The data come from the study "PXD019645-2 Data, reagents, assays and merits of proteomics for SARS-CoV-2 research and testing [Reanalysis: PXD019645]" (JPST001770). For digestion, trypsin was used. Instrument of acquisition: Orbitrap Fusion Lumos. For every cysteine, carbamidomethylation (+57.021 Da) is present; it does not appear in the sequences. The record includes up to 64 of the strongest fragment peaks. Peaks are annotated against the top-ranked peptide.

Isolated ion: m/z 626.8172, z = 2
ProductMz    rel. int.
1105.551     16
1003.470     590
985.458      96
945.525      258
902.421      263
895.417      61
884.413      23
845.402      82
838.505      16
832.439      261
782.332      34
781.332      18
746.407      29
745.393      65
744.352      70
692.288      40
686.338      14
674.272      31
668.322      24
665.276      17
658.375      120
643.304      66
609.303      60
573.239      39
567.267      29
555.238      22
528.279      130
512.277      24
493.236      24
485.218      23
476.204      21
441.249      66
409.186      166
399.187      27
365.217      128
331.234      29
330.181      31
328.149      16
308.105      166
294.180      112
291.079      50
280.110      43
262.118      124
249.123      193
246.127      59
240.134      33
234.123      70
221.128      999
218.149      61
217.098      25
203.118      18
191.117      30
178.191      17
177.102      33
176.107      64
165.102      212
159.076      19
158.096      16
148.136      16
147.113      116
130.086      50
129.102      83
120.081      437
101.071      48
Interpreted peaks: imm. F at 120.081, y1-H2O at 129.102, y1-NH3 at 130.086, y1 at 147.113, a2 at 280.110, b2 at 308.105, internal-PTE at 328.149, y3 at 331.234, internal-PTEA at 399.187, y6 at 658.375, y8 at 832.439, y9 at 945.525, y10 at 1105.551
Call: FCLSSPTEALK
P(correct): 98%
Modified residues: only the fixed ones | Molecular formula: C55H89N13O18S | Monoisotopic mass: 1251.6169 Da | Share of listed intensity explained: 26%